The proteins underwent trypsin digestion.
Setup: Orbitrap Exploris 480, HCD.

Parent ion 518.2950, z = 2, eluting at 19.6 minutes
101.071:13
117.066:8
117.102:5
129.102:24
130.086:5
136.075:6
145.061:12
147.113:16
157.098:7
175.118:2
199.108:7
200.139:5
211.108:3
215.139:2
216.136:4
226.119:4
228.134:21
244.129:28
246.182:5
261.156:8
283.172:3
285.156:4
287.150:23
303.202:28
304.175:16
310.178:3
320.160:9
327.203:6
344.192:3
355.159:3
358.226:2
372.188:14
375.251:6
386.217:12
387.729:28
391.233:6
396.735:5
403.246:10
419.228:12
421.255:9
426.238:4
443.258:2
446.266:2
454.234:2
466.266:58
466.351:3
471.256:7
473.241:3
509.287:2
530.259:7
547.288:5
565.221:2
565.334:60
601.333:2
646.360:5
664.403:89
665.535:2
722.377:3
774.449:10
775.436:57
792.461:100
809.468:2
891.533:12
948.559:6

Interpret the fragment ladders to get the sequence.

The 2+ precursor ion, m/z 518.2950, has neutral mass 1034.575 Da.

The y series is read from the C-terminus and starts from water plus a proton (19.018):
y1 147.113: +128.095 = K
y2 246.182: +99.069 = V
y3 303.202: +57.020 = G
y4 466.266: +163.064 = Y
y5 565.334: +99.068 = V
y6 664.403: +99.069 = V
y7 792.461: +128.058 = Q
y8 891.533: +99.072 = V
y9 948.559: +57.026 = G
Delta mass, final y ion to intact peptide (MH+): 87.02 = S

b ions in order from the N-terminus, measured from a proton (1.007):
b2 145.061: +144.054 = maybe G + S; order not shown
b3 244.129: +99.068 = V
b4 372.188: +128.059 = Q
b5 471.256: +99.068 = V

Matched peptide: SGVQVVYGVK. Calculated mass: 1034.576 Da.

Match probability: 99%
Annotated peaks:
| m/z | ion |
|---|---|
| 101.071 | Q immonium |
| 117.066 | a2 |
| 129.102 | y1-H2O |
| 130.086 | y1-NH3 |
| 136.075 | Y immonium |
| 145.061 | b2 |
| 147.113 | y1 |
| 157.098 | internal GV |
| 200.139 | internal VQ-CO |
| 216.136 | a3 |
| 226.119 | b3-H2O |
| 228.134 | internal VQ |
| 244.129 | b3 |
| 246.182 | y2 |
| 283.172 | y5²⁺ |
| 285.156 | internal GVQ |
| 303.202 | y3 |
| 320.160 | internal VYG |
| 327.203 | internal VQV |
| 344.192 | a4 |
| 355.159 | b4-NH3 |
| 372.188 | b4 |
| 396.735 | y7²⁺ |
| 419.228 | internal VVYG |
| 443.258 | a5 |
| 446.266 | y8²⁺ |
| 454.234 | b5-NH3 |
| 466.266 | y4 |
| 471.256 | b5 |
| 509.287 | precursor-H2O²⁺ |
| 565.334 | y5 |
| 664.403 | y6 |
| 775.436 | y7-NH3 |
| 792.461 | y7 |
| 891.533 | y8 |
| 948.559 | y9 |